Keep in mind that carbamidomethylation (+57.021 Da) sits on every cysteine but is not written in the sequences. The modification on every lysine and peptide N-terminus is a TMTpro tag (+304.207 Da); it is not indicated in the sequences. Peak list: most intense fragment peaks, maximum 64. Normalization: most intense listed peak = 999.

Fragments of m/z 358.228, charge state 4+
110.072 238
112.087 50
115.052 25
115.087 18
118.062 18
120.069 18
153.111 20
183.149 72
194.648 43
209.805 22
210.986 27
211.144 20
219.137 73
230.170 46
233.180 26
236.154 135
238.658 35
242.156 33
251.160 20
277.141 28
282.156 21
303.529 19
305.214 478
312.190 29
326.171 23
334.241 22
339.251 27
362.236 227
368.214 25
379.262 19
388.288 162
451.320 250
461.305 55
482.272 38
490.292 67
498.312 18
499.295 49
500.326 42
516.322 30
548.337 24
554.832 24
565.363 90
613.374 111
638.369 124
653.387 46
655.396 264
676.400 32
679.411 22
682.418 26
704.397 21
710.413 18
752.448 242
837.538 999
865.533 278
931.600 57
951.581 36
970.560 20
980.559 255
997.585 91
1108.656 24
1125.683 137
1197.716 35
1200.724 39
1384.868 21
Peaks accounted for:
| m/z | ion |
|---|---|
| 837.538 | a5 |
| 305.214 | whole tag |
| 865.533 | b5 |
| 655.396 | b3 |
| 451.320 | y1 |
| 752.448 | b4 |
| 110.072 | immonium H |
| 362.236 | b1 |
| 638.369 | b3-NH3 |
| 565.363 | y2 |
| 219.137 | b3+++ |
| 490.292 | b6++ |
| 931.600 | y5 |
| 112.087 | immonium R-NH3 |
| 499.295 | b2 |
| 368.214 | b4-NH3++ |
| 548.337 | y2-NH3 |
| 334.241 | a1 |
Candidate: GHRPLNK (confidence 99%)
Modifications: only the fixed ones; Share of listed intensity explained: 63%; Organism: Python bivittatus; Neutral mass: 1428.883 Da; Order not fixed by the main ion series: none

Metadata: The sample was sourced from Python bivittatus. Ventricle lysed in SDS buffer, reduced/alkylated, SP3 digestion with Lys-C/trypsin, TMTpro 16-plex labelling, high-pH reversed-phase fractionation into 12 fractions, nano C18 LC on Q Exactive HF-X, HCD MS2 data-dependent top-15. Experimental condition: material: heart ventricle tissue; mixed: pooled feeding timepoints (TMT multiplex). Digestion protease: trypsin. The instrument used was Q Exactive HF-X. Note that fragments of known charge are reported as if singly charged.